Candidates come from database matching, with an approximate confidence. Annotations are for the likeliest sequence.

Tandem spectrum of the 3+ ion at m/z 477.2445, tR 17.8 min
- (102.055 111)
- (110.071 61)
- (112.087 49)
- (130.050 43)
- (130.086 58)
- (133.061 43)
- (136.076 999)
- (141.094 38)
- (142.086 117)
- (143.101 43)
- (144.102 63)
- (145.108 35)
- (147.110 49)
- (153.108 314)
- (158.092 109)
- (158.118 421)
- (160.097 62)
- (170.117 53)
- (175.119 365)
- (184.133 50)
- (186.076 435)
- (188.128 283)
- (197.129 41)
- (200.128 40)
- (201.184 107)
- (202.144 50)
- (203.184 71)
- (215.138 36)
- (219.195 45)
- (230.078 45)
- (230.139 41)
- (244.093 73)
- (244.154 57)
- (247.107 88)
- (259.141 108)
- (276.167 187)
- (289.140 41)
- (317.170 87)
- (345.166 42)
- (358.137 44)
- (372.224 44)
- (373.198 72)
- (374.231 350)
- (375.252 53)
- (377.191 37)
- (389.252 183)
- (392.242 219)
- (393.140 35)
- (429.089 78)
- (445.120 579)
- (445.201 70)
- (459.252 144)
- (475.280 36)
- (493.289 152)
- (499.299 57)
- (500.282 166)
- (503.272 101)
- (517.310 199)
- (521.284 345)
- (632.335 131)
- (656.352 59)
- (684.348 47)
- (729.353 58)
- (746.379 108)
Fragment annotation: y1 = 175.12, y2 = 276.17, y3 = 389.25, y4 = 517.31, y5 = 632.34, y6 = 746.38, b1 = 392.24, b2 = 521.28, b3 = 684.35, y1-NH3 = 158.09, y2-NH3 = 259.14, y3-NH3 = 372.22, y4-H2O = 499.30, y4-NH3 = 500.28, y6-NH3 = 729.35, b2-H2O = 503.27, a2 = 493.29, a3 = 656.35, LT-H2O internal = 197.13, LT internal = 215.14, ND internal = 230.08, DQ internal = 244.09, NDQ internal = 358.14, YND internal = 393.14, immonium E = 102.06, immonium R-NH3 = 112.09, immonium Y = 136.08
First choice: [iTRAQ8plex]-SEYNDQLTR, probability 0.99
Elemental formula: C53[13C]7H96N17[15N]O22; Calculated monoisotopic mass: 1428.7152 Da; Precursor error: -2.4 ppm; Share of listed intensity explained: 49%; Bond coverage: 8 of 8; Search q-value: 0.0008; Protein match: Carnitine O-palmitoyltransferase 2, mitochondrial (Cpt2, P18886); Protein positions: 143-151; Measured neutral mass: 1428.712 Da; Stretches of unproven order: none

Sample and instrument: The analysed material came from Rattus rattus. The digest was prepared with trypsin. Acquisition details: instrument LTQ Orbitrap Velos, fragmentation HCD.